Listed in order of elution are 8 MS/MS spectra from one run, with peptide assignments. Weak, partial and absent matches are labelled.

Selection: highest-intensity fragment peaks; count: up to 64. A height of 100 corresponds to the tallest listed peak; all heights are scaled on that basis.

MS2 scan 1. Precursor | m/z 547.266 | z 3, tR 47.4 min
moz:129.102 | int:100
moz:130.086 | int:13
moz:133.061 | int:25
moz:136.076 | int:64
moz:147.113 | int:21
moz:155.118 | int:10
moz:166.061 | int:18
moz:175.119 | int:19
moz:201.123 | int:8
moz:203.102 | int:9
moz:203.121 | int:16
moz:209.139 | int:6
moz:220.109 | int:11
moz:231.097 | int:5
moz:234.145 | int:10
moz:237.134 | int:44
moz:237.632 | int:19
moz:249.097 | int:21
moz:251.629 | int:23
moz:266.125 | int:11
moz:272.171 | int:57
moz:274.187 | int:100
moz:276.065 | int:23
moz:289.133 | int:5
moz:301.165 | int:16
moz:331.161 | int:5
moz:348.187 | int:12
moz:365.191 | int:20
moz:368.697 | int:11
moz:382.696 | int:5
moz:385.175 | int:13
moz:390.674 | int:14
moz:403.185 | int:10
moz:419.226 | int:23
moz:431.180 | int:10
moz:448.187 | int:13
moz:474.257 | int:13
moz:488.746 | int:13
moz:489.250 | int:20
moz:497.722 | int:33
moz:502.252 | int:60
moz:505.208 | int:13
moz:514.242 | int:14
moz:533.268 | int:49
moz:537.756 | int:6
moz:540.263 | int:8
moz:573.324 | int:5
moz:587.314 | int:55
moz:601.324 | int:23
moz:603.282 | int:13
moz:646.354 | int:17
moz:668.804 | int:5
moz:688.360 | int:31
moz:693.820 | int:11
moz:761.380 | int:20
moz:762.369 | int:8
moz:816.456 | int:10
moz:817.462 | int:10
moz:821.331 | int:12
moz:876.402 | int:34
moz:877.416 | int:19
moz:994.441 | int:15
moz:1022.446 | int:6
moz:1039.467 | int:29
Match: VHQHVYDDINANSK - 99%
Molecular formula: C70H106N22O24
Source protein: 28S ribosomal protein S22, mitochondrial (NEMVEDRAFT_v1g100982, A7S1L9)
Cleavage: one end was not made by the enzyme
Marked peaks: 129.102 is y1-H2O; 130.086 is y1-NH3; 136.076 is immonium Y; 147.113 is y1; 209.139 is a2; 234.145 is y2; 237.134 is b2; 251.629 is b4^2; 266.125 is int. HQ; 301.165 is b5^2; 331.161 is y3-NH3; 348.187 is y3; 365.191 is b3; 382.696 is b6^2; 403.185 is int. HQH; 419.226 is y4; 474.257 is a4; 497.722 is b8^2; 502.252 is b4; 514.242 is y13^3; 533.268 is y5; 573.324 is a5; 601.324 is b5; 646.354 is y6; 693.820 is y12-NH3^2; 761.380 is y7; 876.402 is y8; 994.441 is b8; 1022.446 is y9-NH3; 1039.467 is y9

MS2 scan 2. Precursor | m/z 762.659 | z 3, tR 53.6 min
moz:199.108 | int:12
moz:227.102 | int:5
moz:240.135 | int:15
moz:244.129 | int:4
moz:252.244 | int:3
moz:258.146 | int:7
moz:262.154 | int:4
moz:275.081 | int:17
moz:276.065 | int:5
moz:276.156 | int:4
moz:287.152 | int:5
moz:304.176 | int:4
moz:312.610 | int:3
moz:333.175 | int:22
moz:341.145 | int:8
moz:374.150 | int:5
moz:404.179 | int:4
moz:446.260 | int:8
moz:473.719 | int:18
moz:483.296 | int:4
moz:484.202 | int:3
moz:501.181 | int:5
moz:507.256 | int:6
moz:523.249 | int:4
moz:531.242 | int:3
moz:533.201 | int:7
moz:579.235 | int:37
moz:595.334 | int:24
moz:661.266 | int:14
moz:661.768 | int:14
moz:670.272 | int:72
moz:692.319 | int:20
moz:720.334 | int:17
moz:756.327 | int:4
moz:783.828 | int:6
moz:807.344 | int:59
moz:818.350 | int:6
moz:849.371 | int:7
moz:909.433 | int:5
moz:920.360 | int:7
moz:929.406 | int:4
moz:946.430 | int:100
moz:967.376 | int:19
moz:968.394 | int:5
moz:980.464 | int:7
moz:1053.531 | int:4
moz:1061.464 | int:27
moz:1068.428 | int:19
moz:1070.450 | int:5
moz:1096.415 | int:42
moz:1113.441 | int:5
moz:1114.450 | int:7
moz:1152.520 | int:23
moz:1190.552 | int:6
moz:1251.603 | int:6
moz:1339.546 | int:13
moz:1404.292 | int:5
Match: not identified

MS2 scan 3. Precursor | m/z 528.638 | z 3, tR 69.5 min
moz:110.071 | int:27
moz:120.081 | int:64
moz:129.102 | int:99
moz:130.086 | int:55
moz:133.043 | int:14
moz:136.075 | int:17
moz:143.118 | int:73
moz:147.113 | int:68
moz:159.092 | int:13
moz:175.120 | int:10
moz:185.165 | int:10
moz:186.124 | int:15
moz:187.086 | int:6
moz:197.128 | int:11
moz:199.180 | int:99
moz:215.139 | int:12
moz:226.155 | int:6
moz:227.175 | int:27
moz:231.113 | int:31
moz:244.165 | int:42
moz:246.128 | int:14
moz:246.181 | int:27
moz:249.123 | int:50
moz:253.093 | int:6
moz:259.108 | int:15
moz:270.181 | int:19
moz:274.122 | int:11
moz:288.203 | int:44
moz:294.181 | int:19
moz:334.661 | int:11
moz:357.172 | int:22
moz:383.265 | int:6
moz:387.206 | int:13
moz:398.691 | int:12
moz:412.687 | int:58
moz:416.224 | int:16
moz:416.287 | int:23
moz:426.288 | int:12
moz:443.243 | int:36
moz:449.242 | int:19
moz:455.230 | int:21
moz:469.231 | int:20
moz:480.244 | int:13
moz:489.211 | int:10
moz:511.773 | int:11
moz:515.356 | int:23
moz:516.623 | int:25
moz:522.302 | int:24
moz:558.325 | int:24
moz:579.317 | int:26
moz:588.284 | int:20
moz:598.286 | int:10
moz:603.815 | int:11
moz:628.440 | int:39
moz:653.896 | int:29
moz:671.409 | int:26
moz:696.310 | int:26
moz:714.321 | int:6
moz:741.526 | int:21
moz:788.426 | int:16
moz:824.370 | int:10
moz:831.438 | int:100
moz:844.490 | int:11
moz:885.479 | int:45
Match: EFGKDHQIIVGLVK isolated at M+1 - 99%
Molecular formula: C73H119N19O20
Source protein: phenylalanine--tRNA ligase (NEMVEDRAFT_v1g172762, A7SP79)
Marked peaks: 110.071 is immonium H; 120.081 is immonium F; 129.102 is y1-H2O; 130.086 is y1-NH3; 147.113 is y1; 246.181 is y2; 249.123 is a2; 259.108 is b2-H2O; 270.181 is int. IVG; 383.265 is int. IIVG; 412.687 is b7-H2O^2; 416.287 is y4; 469.231 is b8-H2O^2; 515.356 is y5; 522.302 is precursor-H2O^3; 603.815 is b11-H2O^2; 628.440 is y6; 653.896 is y12^2; 696.310 is b6-H2O; 714.321 is b6; 741.526 is y7; 824.370 is b7-H2O

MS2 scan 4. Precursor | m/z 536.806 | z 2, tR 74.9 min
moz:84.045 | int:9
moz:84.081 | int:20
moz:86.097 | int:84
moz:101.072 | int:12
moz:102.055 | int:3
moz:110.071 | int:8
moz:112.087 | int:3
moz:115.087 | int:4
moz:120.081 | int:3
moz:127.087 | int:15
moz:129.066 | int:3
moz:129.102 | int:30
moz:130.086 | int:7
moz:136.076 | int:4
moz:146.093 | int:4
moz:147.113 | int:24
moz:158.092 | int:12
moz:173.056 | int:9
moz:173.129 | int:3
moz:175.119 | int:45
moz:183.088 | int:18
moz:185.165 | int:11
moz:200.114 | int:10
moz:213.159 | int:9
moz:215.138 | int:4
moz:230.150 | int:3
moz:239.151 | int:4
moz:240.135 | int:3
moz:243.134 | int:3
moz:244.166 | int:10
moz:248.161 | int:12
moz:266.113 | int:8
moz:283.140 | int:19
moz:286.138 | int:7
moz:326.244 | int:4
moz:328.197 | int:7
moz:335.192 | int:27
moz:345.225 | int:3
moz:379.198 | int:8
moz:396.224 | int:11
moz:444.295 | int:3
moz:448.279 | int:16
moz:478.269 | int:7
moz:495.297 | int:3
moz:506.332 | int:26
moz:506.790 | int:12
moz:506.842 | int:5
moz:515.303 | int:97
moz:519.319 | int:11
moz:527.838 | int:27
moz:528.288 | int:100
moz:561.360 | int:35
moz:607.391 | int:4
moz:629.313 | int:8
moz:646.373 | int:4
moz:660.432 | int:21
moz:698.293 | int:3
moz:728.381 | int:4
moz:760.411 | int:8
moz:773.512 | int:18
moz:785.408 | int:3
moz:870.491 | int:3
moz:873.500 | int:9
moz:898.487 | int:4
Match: [Carbamyl]-RLNMAVGLR - 75%
Marked peaks: 86.097 is immonium L/I; 112.087 is immonium R-NH3; 158.092 is y1-NH3; 175.119 is y1; 200.114 is b1; 328.197 is y3-NH3; 345.225 is y3; 444.295 is y4; 528.288 is precursor-NH3^2; 629.313 is b5; 646.373 is y6; 728.381 is b6; 760.411 is y7; 785.408 is b7; 873.500 is y8; 898.487 is b8

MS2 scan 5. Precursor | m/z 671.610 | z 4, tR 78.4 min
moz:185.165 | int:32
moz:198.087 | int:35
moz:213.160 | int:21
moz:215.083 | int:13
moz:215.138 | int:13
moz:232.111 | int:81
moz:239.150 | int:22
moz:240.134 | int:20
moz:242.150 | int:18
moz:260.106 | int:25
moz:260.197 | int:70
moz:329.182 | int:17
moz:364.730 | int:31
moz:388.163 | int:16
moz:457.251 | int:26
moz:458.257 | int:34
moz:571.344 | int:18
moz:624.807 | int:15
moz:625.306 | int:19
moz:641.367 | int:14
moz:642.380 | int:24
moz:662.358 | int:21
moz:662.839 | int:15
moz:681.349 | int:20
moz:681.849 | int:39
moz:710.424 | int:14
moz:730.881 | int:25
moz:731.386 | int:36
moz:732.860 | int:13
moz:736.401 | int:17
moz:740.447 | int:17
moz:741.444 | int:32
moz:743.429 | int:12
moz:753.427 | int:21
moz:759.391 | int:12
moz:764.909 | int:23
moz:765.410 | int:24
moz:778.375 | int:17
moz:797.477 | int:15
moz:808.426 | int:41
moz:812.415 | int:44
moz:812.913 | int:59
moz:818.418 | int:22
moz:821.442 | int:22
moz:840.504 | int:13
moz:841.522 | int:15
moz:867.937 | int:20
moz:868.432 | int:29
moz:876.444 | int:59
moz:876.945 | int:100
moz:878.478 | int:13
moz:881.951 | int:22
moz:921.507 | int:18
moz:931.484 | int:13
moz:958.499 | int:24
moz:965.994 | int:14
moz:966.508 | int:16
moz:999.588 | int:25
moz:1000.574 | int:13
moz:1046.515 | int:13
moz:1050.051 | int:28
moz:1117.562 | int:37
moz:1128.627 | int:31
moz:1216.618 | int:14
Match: [Carbamyl]-TAIQKPAPAFSGTAVNKHGEFIDLK - 40%
Marked peaks: 198.087 is b2-H2O; 240.134 is int. APA; 260.197 is y2; 329.182 is b3; 736.401 is y13^2; 753.427 is b7; 764.909 is y14^2; 765.410 is y14^2 13C; 808.426 is y15^2; 821.442 is y7; 881.951 is y16^2; 921.507 is b9; 958.499 is y8; 965.994 is y18^2; 1050.051 is y20^2

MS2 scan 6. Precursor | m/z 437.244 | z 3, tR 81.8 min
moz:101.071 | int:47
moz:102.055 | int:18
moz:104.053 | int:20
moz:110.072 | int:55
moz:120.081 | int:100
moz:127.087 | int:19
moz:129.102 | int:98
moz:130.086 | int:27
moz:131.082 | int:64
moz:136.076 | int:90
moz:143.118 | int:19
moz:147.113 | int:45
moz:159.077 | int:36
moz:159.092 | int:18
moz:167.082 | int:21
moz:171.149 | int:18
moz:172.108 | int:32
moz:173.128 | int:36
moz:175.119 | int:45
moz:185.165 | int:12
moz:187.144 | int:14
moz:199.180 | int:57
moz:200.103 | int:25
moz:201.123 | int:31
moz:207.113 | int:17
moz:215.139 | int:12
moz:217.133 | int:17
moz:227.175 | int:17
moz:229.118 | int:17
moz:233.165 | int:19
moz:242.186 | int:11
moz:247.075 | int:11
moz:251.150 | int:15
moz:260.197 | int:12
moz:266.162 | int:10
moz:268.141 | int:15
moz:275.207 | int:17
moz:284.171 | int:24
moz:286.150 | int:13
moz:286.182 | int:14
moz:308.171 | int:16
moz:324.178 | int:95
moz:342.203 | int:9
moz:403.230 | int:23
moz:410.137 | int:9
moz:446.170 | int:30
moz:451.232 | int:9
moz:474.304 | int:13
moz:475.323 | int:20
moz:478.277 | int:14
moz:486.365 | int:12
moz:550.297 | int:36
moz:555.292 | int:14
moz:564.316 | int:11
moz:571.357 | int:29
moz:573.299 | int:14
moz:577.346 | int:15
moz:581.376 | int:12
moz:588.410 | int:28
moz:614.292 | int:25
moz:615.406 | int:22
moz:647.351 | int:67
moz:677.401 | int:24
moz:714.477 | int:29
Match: [Carbamidomethyl]-AAMDYILSIKK - 70%
Marked peaks: 101.071 is a1; 104.053 is immonium M; 129.102 is y1-H2O; 130.086 is y1-NH3; 136.076 is immonium Y; 147.113 is y1; 172.108 is a2; 200.103 is b2; 275.207 is y2; 410.137 is int. MDY; 446.170 is b4; 475.323 is y4; 573.299 is b10-H2O^2; 588.410 is y5

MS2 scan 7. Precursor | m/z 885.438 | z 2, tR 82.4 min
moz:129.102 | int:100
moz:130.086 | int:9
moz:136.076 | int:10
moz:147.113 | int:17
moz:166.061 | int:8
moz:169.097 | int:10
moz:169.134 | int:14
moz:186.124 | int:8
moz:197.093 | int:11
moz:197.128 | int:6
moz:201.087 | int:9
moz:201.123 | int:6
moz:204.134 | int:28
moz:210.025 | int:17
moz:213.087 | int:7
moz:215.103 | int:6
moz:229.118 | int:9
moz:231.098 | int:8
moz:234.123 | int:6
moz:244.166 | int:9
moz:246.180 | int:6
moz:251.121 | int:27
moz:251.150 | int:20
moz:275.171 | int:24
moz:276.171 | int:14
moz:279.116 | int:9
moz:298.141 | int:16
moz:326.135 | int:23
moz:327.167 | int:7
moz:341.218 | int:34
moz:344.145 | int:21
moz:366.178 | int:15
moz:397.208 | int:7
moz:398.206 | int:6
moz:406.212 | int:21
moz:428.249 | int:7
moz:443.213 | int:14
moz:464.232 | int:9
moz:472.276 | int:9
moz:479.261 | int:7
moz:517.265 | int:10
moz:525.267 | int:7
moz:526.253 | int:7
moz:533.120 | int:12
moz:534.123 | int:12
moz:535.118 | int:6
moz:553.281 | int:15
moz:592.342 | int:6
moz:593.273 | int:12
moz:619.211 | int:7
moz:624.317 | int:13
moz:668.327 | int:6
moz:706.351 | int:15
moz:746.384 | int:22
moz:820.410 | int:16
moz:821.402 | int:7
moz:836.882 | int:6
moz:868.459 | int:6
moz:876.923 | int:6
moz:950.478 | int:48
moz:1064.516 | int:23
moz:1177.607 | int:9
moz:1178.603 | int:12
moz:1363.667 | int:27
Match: MFKGQ[Deamidated]LNPTQAFMAGK - 99%
Molecular formula: C79H124N20O22S2
Source protein: Hydroxysteroid dehydrogenase-like protein 2 (NEMVEDRAFT_v1g184356, A7S138)
Marked peaks: 129.102 is y1-H2O; 130.086 is y1-NH3; 147.113 is y1; 186.124 is y2-H2O; 204.134 is y2; 251.121 is a2; 275.171 is y3; 279.116 is b2; 327.167 is int. PTQ; 398.206 is int. PTQA; 406.212 is y4; 428.249 is int. KGQ[Deamidated]L; 464.232 is b4; 553.281 is y5; 593.273 is b5; 624.317 is y6; 746.384 is y14^2; 820.410 is b7; 876.923 is precursor-NH3^2; 950.478 is y9; 1064.516 is y10; 1177.607 is y11; 1178.603 is y11 13C; 1363.667 is y13

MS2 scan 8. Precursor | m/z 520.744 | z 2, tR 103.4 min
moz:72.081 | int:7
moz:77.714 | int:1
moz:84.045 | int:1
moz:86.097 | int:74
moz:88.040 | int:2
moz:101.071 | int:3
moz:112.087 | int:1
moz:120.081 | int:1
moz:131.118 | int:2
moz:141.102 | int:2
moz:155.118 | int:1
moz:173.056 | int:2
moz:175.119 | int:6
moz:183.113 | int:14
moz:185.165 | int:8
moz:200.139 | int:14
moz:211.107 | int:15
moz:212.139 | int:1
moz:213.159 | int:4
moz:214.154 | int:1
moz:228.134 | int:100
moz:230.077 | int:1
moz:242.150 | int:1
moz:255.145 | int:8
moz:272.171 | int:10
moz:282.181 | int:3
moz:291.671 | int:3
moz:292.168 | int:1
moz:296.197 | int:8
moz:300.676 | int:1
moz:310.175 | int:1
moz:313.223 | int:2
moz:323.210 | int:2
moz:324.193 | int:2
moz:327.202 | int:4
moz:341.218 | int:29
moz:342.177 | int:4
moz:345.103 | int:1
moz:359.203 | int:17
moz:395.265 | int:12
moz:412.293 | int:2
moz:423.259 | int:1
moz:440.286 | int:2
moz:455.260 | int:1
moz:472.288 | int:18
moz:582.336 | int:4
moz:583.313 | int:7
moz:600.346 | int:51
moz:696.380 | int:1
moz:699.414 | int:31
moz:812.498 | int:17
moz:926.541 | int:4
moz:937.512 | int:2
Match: unassigned

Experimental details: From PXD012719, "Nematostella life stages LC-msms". Organism of origin: Nematostella vectensis. Enzyme used for proteolysis: trypsin. Which instrument and fragmentation? Q Exactive and HCD.